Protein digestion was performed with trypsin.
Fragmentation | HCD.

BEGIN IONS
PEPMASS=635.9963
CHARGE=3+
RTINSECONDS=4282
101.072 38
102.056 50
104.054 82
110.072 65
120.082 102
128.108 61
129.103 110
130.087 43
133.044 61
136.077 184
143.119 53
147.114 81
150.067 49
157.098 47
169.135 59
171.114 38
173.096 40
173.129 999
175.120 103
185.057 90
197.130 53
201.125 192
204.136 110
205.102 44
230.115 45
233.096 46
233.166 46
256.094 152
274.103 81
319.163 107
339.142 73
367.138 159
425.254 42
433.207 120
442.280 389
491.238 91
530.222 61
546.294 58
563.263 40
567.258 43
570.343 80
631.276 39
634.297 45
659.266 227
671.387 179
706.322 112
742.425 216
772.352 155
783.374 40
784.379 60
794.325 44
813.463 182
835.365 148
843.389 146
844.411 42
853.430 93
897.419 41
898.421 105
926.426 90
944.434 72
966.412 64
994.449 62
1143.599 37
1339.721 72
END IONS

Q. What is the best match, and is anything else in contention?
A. {"SIGN(deam)GHPVAC(cam)VAATQPVAR": "99%"}

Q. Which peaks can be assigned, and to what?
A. y1 = 175.120; y4 = 442.280; y5 = 570.343; y6 = 671.387; y7 = 742.425; y8 = 813.463; y11 = 1143.599; y13 = 1339.721; y17(2+) = 853.430; b2 = 201.125; b6 = 567.258; b10 = 994.449; y4-NH3 = 425.254; a2 = 173.129; internal IG-CO = 143.119; internal PV-CO = 169.135; internal IG = 171.114; internal PV = 197.130; internal TQ = 230.115; internal GN(deam)GH = 367.138; imm(Q) = 101.072; imm(H) = 110.072; imm(C(cam)) = 133.044

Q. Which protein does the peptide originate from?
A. 5-phosphohydroxy-L-lysine phospho-lyase (PHYKPL, Q8IUZ5), residues 279 to 297.

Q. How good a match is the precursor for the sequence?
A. Error in ppm: +7.5 (calculated m/z 635.9915).

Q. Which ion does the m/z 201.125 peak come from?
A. m/z 201.125 is assigned as b2, that is, the first 2 residues (SI), charge 1+.